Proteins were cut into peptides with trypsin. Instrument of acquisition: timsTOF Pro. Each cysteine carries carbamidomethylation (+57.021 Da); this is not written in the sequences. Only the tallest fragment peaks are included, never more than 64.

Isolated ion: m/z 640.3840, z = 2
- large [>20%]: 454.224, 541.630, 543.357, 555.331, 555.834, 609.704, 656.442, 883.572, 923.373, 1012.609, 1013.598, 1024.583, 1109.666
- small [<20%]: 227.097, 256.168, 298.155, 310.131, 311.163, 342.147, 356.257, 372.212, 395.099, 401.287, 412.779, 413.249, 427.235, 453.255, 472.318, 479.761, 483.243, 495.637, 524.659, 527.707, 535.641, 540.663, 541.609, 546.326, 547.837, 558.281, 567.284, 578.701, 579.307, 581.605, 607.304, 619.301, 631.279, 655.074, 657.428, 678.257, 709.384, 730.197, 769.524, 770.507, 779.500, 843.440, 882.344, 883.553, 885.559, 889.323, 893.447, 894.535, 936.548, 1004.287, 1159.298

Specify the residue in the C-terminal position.
R, arginine.

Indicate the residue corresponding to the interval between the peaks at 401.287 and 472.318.
They sit 71.031 apart, and that matches alanine (A) (residue mass 71.037).

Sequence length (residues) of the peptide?
It contains 12 residues.

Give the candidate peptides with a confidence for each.
GIPENLIAALLR
Confidence in the match: 0.99

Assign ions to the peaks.
y3 401.287
IPEN internal 454.224
y4 472.318
y5 543.357
y10-H2O++ 546.326
y10++ 555.331
b6-NH3 607.304
y6 656.442
y7 769.524
y8 883.572
y9 1012.609
y10 1109.666

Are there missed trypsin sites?
Zero missed sites.